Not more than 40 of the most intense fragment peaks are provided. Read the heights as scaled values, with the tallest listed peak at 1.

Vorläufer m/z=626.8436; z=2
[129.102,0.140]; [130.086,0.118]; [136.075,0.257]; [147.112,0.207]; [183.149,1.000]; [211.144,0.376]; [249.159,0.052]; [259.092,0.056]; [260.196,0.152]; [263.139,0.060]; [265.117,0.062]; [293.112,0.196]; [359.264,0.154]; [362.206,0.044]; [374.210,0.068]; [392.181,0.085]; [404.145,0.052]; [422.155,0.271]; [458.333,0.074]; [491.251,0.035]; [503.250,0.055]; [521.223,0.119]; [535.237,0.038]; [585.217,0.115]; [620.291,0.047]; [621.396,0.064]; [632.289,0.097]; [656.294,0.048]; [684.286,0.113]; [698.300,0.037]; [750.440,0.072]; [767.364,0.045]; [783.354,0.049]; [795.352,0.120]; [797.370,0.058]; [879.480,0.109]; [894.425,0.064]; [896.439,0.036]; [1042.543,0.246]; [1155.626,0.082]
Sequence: PLYEEYVVLK
Certainty: very high
Could also be: -
Formula: C61H93N11O17; Calculated monoisotopic mass: 1251.6751 Da; Explained intensity: 91%; Taxon: Homo sapiens; Residues whose order the peaks leave open: none
Peak identities:
[129.102,0.140] "y1-H2O"; [130.086,0.118] "y1-NH3"; [136.075,0.257] "imm. Y"; [147.112,0.207] "y1"; [183.149,1.000] "a2"; [211.144,0.376] "b2"; [249.159,0.052] "unassigned"; [259.092,0.056] "EE internal"; [260.196,0.152] "y2"; [263.139,0.060] "YV internal"; [265.117,0.062] "YE-CO internal"; [293.112,0.196] "YE internal"; [359.264,0.154] "y3"; [362.206,0.044] "YVV internal"; [374.210,0.068] "b3"; [392.181,0.085] "EYV internal"; [404.145,0.052] "YEE-H2O internal"; [422.155,0.271] "YEE internal"; [458.333,0.074] "y4"; [491.251,0.035] "EYVV internal"; [503.250,0.055] "b4"; [521.223,0.119] "EEYV internal"; [535.237,0.038] "LYEE internal"; [585.217,0.115] "YEEY internal"; [620.291,0.047] "unassigned"; [621.396,0.064] "y5"; [632.289,0.097] "b5"; [656.294,0.048] "unassigned"; [684.286,0.113] "unassigned"; [698.300,0.037] "unassigned"; [750.440,0.072] "y6"; [767.364,0.045] "a6"; [783.354,0.049] "unassigned"; [795.352,0.120] "b6"; [797.370,0.058] "unassigned"; [879.480,0.109] "y7"; [894.425,0.064] "b7"; [896.439,0.036] "unassigned"; [1042.543,0.246] "y8"; [1155.626,0.082] "y9"

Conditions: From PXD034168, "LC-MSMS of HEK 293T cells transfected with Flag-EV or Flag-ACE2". Species sampled: Homo sapiens. Affinity purification–mass spectrometry to identify proteins interacting with the SARS-CoV-2 entry receptor ACE2. HEK293T cells were transfected with Flag-tagged ACE2 or Flag empty vector, lysates were immunoprecipitated with anti-FLAG beads, and the whole gel lane was analysed in two replicates per condition. Recorded for this sample: strain: HEK293T; material: cell lysate; genotype: Flag-ACE2 overexpression; treatment: bait: Flag-ACE2; extract: anti-FLAG M2 immunoprecipitation, whole gel lane. Proteins were proteolysed with trypsin. Mass spectrometer: Q Exactive HF. Fragmentation method: HCD.